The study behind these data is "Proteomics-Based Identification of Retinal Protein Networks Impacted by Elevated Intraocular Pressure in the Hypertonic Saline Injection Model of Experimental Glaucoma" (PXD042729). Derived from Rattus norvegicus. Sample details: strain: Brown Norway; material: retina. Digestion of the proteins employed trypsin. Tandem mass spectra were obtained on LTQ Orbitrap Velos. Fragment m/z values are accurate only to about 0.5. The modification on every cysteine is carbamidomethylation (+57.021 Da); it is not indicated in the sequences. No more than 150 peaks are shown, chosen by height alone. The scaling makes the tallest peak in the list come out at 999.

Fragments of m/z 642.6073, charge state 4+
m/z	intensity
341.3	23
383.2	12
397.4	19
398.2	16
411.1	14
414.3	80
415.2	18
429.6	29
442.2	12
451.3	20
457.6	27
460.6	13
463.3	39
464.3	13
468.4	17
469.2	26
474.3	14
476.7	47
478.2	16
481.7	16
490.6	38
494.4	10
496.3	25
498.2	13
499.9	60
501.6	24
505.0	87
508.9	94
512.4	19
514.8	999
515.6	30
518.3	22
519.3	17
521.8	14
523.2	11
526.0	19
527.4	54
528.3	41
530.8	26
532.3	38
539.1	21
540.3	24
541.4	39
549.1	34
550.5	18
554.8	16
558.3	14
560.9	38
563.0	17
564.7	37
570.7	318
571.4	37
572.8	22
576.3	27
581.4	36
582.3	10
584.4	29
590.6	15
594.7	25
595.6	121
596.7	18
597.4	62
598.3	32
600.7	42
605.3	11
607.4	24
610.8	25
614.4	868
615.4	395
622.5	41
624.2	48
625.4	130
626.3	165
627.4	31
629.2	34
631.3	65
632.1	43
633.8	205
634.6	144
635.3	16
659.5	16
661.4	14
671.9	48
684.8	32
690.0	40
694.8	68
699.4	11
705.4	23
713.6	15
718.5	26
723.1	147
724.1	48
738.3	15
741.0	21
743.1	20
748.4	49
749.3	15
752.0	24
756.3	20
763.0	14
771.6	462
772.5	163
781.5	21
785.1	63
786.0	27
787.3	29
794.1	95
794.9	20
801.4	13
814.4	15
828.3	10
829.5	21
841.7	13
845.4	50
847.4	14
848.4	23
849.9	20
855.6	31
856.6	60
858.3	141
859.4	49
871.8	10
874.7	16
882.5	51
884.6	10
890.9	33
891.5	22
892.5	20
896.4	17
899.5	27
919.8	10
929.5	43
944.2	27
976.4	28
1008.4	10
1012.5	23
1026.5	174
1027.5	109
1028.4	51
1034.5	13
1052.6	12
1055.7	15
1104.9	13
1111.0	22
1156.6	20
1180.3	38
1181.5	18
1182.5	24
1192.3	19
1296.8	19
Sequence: GKGTPSTGTAPAPGPTPVPASVPRPAAK
Match confidence: 90%
Elemental formula: C113H187N33O35; Theoretical neutral mass: 2566.3867 Da; Error: +5.2 ppm; Matched intensity: 33%; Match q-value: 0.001; Taxon: Rattus norvegicus; Measured neutral mass: 2566.400 Da
Peak assignments:
| m/z | ion |
|---|---|
| 595.6 | y12 2+ |
| 723.1 | y15 2+ +GPT |
| 771.6 | y16 2+ +P |
| 514.8 | y16 3+ |
| 570.7 | y18 3+ +PA |
| 629.2 | b7 |
| 787.3 | b9 +GT |
| 858.3 | b10 +A |
| 1026.5 | b12 +PA |
| 508.9 | y16-H2O 3+ |
| 505.0 | b12-H2O 2+ |
| 859.4 | b10 isotope |
| 1027.5 | b12 isotope |